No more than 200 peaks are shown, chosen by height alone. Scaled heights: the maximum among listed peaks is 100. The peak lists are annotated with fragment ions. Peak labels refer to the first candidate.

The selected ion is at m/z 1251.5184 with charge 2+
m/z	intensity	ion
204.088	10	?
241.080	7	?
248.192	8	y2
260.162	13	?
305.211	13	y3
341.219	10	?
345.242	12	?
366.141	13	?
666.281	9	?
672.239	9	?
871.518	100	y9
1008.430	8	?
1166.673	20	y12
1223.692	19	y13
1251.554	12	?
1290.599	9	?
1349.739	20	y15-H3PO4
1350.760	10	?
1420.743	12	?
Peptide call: DEEQS(+79.97)EADAGS(+79.97)GPPTPGPTTLGPK(+4.03)
Estimated confidence: fairly confident, 90%
Modified residues: phosphorylation on S5, phosphorylation on S11 and a SILAC label on K24
Chemical formula: C97H150[2H]4N26O47P2
Theoretical neutral mass: 2501.0186 Da
Error: +1.5 ppm
Bond coverage: 5 of 23
Taxon: Homo sapiens
Observed mass: 2501.022 Da
Stretches of unproven order: D1-S11, P13-T15, P16-L21, P23-K24

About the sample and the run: Species of origin: Homo sapiens. The peptides result from digestion with trypsin. Data were collected on Q Exactive HF-X. Multiply charged fragments may be listed at their singly charged m/z, since the data were charge-deconvoluted.